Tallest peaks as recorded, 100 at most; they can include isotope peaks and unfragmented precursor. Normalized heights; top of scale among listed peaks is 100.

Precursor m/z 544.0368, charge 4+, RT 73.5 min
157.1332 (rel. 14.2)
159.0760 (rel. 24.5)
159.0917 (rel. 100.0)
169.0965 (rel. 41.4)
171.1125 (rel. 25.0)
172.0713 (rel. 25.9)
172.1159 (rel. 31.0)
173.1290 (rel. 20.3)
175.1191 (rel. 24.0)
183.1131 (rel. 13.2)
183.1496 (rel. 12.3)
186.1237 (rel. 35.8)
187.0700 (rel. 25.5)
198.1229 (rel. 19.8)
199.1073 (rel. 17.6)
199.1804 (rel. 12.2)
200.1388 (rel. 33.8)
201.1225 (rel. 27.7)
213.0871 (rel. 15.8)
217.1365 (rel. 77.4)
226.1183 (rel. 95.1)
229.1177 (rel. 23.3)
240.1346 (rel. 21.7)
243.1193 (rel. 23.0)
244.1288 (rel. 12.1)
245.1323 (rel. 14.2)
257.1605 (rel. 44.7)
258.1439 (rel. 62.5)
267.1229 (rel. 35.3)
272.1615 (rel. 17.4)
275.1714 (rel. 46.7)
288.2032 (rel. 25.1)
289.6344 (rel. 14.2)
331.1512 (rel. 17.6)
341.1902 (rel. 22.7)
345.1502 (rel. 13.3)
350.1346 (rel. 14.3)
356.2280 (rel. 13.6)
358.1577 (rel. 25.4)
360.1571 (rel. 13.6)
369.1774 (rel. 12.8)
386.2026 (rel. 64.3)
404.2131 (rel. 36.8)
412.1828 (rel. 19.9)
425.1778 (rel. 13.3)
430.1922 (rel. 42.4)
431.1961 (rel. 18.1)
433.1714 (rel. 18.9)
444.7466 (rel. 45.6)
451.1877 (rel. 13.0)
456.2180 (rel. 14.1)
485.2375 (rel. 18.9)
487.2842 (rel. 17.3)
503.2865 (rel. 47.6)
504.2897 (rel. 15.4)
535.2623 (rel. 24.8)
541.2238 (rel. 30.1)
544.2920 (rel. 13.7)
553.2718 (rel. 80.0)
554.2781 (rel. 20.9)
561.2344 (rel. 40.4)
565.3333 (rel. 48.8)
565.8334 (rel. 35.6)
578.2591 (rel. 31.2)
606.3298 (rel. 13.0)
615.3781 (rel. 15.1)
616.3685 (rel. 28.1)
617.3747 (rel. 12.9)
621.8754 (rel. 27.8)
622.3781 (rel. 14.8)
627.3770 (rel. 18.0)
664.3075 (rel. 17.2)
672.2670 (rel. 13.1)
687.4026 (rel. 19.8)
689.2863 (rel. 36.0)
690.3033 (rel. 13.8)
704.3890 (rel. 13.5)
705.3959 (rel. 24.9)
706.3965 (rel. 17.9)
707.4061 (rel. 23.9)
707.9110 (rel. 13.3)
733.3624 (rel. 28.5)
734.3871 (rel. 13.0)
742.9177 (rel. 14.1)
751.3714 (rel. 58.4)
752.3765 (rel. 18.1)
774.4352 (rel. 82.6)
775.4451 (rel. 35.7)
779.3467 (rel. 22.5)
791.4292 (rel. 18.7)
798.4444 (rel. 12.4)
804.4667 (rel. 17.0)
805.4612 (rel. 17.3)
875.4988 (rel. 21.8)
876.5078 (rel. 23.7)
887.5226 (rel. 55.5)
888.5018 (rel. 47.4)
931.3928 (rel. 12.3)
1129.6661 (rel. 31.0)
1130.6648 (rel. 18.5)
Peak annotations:
275.1714,y2+
404.2131,y3+
503.2865,y4+
616.3685,y5+
687.4026,y6+
774.4352,y7+
887.5226,y8+
1129.6661,y10+
565.3333,y10++
621.8754,y11++
707.4061,y13++
742.9177,y14++
187.0700,b2+
430.1922,b4+
561.2344,b5+
689.2863,b6+
345.1502,b6++
931.3928,b9+
257.1605,y2-H2O+
258.1439,y2-NH3+
386.2026,y3-H2O+
798.4444,y15-NH3++
412.1828,b4-H2O+
672.2670,b6-NH3+
159.0760,a2+
272.1615,int ISA
356.2280,int IGK[+57.0215]
431.1961,b4+ isotope
504.2897,y4+ isotope
565.8334,y10++ isotope
617.3747,y5+ isotope
622.3781,y11++ isotope
707.9110,y13++ isotope
775.4451,y7+ isotope
1130.6648,y10+ isotope
Candidate: ADKDMQAGNIGK[+57.0215]ISALVEQK
Confidence: 0.75

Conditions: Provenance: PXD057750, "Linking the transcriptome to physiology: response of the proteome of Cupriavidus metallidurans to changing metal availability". In terms of species, the sample is from Cupriavidus metallidurans CH34. Experimental condition: medium: Tris-buffered mineral salt medium with sodium gluconate. Digestion: trypsin. The mass spectrometer used was Orbitrap Exploris 480, with HCD as the fragmentation method.